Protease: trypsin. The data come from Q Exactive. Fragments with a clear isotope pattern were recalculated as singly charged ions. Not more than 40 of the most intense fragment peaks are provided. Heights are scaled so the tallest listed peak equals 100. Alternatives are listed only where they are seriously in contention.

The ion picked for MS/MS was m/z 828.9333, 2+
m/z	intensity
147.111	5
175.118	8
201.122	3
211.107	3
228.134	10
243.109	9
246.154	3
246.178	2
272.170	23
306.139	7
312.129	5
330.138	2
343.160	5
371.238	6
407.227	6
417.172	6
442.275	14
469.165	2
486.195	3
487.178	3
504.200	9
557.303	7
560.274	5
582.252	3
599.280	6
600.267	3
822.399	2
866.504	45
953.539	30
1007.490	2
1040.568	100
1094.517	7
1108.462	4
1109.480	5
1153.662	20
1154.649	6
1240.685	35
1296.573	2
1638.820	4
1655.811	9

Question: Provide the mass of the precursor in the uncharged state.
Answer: The expression (m/z − 1.00728) × 2 evaluates to 1655.852 Da.

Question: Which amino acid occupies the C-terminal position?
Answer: R, arginine.

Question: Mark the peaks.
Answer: 175.118 is y1 +R, 272.170 is y2 +P, 371.238 is y3 +V, 442.275 is y4 +A, 557.303 is y5 +D, 866.504 is y8 +PVL, 953.539 is y9 +S, 1040.568 is y10 +S, 1153.662 is y11 +I, 1240.685 is y12 +S, 417.172 is b4, 504.200 is b5 +S, 486.195 is b5-H2O, 487.178 is b5-NH3, 599.280 is b6-H2O, 600.267 is b6-NH3, 201.122 is int SI, 243.109 is int NQ, 312.129 is int SNQ-H2O, 330.138 is int SNQ

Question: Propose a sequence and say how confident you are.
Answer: SSNQSISSPVLDAVPR, 0.99

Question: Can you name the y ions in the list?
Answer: y1, y2, y3, y4, y5, y8, y9, y10, y11 and y12.

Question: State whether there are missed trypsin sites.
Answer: No, none.

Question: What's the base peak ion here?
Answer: The m/z 1040.568 peak is y10, meaning the last 10 residues (SSPVLDAVPR), charge 1+.